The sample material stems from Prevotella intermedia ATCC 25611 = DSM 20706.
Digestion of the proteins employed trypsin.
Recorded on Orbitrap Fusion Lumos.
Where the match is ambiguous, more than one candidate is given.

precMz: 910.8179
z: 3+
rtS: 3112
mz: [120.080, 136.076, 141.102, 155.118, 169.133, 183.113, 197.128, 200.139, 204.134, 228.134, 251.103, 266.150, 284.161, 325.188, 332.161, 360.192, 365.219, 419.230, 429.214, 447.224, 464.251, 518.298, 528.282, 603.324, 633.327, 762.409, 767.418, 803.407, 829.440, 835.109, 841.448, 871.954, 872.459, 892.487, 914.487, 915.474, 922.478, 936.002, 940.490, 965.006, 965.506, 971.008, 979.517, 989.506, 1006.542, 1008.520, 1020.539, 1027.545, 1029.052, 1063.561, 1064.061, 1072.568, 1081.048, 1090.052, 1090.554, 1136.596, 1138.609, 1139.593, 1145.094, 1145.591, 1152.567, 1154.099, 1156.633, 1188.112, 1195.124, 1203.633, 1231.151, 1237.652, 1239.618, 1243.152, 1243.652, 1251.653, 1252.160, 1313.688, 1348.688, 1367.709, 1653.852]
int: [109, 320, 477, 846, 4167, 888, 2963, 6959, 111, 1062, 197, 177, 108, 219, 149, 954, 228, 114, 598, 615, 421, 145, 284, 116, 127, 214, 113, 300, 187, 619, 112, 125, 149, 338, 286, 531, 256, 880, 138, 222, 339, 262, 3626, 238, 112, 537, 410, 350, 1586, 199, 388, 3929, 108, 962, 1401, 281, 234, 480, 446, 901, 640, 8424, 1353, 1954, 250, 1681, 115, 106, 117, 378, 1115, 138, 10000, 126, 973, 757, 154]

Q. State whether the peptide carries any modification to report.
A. None to report.

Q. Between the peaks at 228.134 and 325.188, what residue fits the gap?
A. The separation is 97.054, consistent with proline (P) at residue mass 97.053.

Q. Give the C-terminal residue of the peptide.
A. Lysine (K)

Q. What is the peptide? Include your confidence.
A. NIPVYSVSSIFRPDQIFFRPYGK - high

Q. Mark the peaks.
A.
ion	m/z
y(2)+	204.134
y(4)+	464.251
y(6)+	767.418
y(7)+	914.487
y(11)+	1367.709
y(12)++	762.409
y(14)++	892.487
y(15)++	936.002
y(16)++	979.517
y(17)++	1029.052
y(18)++	1072.568
y(19)++	1154.099
y(20)++	1203.633
y(21)++	1252.160
y(21)+++	835.109
b(2)+	228.134
b(3)+	325.188
y(4)-NH3+	447.224
y(5)-NH3+	603.324
y(9)-NH3+	1138.609
y(13)-NH3+	1653.852
y(16)-NH3++	971.008
y(17)-NH3++	1020.539
y(18)-H2O++	1063.561
y(18)-NH3++	1064.061
y(19)-H2O++	1145.094
y(19)-NH3++	1145.591
y(20)-NH3++	1195.124
y(21)-H2O++	1243.152
y(21)-NH3++	1243.652
a(2)+	200.139
int(PV-CO)	169.133
int(PV)	197.128
int(YS)	251.103
int(PVY)	360.192
int(PVYSVS)	633.327
Imm-F	120.080
Imm-Y	136.076